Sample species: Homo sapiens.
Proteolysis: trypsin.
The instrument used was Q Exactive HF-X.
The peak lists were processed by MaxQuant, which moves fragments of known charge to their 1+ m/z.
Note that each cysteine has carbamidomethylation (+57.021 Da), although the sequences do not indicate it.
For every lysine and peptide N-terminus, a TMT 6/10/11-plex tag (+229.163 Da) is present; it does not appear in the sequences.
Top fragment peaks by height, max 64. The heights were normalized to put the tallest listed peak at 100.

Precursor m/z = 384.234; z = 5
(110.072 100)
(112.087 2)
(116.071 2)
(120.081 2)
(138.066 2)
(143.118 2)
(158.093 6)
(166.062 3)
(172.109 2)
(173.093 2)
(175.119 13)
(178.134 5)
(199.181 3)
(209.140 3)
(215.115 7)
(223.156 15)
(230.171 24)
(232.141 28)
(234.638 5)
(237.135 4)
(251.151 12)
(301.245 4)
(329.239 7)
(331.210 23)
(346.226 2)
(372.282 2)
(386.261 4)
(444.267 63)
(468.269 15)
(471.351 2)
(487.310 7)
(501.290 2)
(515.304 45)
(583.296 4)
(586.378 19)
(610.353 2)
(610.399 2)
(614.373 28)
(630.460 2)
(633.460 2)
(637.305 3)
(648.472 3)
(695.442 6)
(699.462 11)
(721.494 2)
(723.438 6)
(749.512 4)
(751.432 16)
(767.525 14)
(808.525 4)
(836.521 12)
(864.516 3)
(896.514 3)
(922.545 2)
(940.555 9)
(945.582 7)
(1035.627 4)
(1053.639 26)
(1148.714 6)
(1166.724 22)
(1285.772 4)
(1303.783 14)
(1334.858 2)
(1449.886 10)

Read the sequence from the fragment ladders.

Precursor m/z = 384.234, charge = 5+, neutral mass = 1916.134 Da.

Reading from the C-terminal end, the y series starts at water plus a proton (19.018):
y1 175.119: +156.101 = R
y2 232.141: +57.022 = G
y3 331.210: +99.069 = V
y4 468.269: +137.059 = H
y5 583.296: +115.027 = D
y6 940.555: +357.259 = K(+229.16)
y7 1053.639: +113.084 = L/I
y8 1166.724: +113.085 = L/I
y9 1303.783: +137.059 = H
Beyond the last y ion, up to the whole peptide (MH+): 613.36 = an unread stretch

b ladder, starting at 1.007 for a proton, read from the N-terminus:
b1 329.239: +328.232 = V with the terminal +229.16
b2 444.267: +115.028 = D
b3 515.304: +71.037 = A
b4 614.373: +99.069 = V
b5 751.432: +137.059 = H
b6 864.516: +113.084 = L/I
b8 1334.858: +470.342 = perhaps K(+229.16) + L/I (order unknown)
b9 1449.886: +115.028 = D

Calculated mass 1916.136 Da; matched peptide VDAVHLLKDHVGR. These steps cannot tell L from I.

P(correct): 99%
Marked peaks: 110.072 -> imm(H) | 112.087 -> imm(R-17) | 158.093 -> y1-17 | 175.119 -> y1 | 209.140 -> int(VH-28) | 215.115 -> y2-17 | 223.156 -> int(HL-28) | 230.171 -> whole tag | 232.141 -> y2 | 234.638 -> y4(2+) | 237.135 -> int(VH) | 251.151 -> int(HL) | 301.245 -> a1 | 329.239 -> b1 | 331.210 -> y3 | 444.267 -> b2 | 468.269 -> y4 | 471.351 -> int(LK) | 487.310 -> a3 | 515.304 -> b3 | 583.296 -> y5 | 586.378 -> a4 | 610.353 -> int(KDH) | 614.373 -> b4 | 699.462 -> int(LLKD) | 721.494 -> int(HLLK) | 723.438 -> a5 | 751.432 -> b5 | 836.521 -> a6 | 864.516 -> b6 | 922.545 -> y6-18 | 940.555 -> y6 | 1035.627 -> y7-18 | 1053.639 -> y7 | 1148.714 -> y8-18 | 1166.724 -> y8 | 1285.772 -> y9-18 | 1303.783 -> y9 | 1334.858 -> b8 | 1449.886 -> b9